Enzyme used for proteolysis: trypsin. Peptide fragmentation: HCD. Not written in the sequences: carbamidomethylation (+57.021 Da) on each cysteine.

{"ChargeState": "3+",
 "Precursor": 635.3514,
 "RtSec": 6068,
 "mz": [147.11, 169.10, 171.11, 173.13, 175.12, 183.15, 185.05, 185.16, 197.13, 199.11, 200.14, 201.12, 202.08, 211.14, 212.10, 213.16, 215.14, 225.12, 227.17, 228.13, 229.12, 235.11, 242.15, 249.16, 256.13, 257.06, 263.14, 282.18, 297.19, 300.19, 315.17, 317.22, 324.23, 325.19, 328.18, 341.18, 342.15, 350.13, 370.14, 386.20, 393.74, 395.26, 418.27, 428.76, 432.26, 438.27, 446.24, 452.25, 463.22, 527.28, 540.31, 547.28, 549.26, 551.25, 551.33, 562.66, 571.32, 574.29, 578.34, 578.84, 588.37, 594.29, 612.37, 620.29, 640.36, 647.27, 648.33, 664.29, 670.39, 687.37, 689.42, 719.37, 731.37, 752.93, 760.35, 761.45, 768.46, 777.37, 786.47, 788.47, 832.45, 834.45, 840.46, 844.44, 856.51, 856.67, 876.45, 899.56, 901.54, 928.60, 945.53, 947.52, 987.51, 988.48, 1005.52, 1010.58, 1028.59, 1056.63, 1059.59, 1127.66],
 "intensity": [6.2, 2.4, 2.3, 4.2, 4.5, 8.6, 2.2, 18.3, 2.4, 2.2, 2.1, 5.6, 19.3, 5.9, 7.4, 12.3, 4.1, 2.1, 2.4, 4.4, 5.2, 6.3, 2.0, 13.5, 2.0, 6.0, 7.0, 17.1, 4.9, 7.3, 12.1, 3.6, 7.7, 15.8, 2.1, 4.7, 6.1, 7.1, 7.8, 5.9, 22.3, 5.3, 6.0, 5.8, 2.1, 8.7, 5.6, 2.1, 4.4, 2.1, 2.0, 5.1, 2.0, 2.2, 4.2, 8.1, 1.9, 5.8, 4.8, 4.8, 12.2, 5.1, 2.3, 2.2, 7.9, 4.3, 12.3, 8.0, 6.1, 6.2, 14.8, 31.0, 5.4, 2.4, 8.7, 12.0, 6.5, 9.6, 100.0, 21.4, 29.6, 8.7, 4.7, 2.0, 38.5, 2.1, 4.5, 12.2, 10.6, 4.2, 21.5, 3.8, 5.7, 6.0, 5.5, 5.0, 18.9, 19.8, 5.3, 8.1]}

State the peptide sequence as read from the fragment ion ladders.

With a charge of 3+, the precursor at m/z 635.3514 amounts to 1903.032 Da as a neutral molecule.

Stepping through the y ions from the C-terminus, beginning from water plus a proton (19.018):
y1 147.11: +128.09 = K
y3 317.22: +170.11 = tentatively A + V, or G + L/I, order unknown
y4 418.27: +101.05 = T
y6 588.37: +170.10 = tentatively A + V, or G + L/I, order unknown
y7 689.42: +101.05 = T
y8 786.47: +97.05 = P
y9 899.56: +113.09 = L/I
y10 1028.59: +129.03 = a mass that would fit E
y11 1127.66: +99.07 = V
Delta mass, final y ion to intact peptide (MH+): 776.38 = a gap of unknown composition

b series from the N-terminal end, starting value H+ (1.007):
b2 202.08: +201.07 = tentatively N + S, order unknown
b3 315.17: +113.09 = L/I
b4 386.20: +71.03 = A
b5 549.26: +163.06 = Y
b6 664.29: +115.03 = D
b7 777.37: +113.08 = L/I
b8 876.45: +99.08 = V

Sequence with mass gaps: [gap 201.07]LAYDLV[gap 129.03]LPT[gap 170.10]T[gap 170.11]K. Each L may be isoleucine.

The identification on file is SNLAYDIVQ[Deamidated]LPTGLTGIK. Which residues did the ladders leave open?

201.07 Da is SN, whose residues add up to 201.075.
129.03 Da is Q[Deamidated], whose residues add up to 129.043.
170.10 Da is GL, whose residues add up to 170.106.
170.11 Da is GI, whose residues add up to 170.106.
Its calculated mass is 1903.030 Da, and the precursor gives 1903.032.

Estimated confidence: 99%
Peak labels: 147.11 [y1], 185.05 [b2-NH3], 201.12 [y4-NH3++], 202.08 [b2], 256.13 [int. PTG], 300.19 [y3-NH3], 315.17 [b3], 317.22 [y3], 328.18 [int. DIV], 350.13 [int. AYD], 386.20 [b4], 393.74 [y8++], 418.27 [y4], 463.22 [int. LAYD], 527.28 [int. PTGLTG], 549.26 [b5], 588.37 [y6], 612.37 [y12-NH3++], 647.27 [b6-NH3], 664.29 [b6], 689.42 [y7], 760.35 [b7-NH3], 768.46 [y8-H2O], 777.37 [b7], 786.47 [y8], 876.45 [b8], 899.56 [y9], 1010.58 [y10-H2O], 1028.59 [y10], 1127.66 [y11]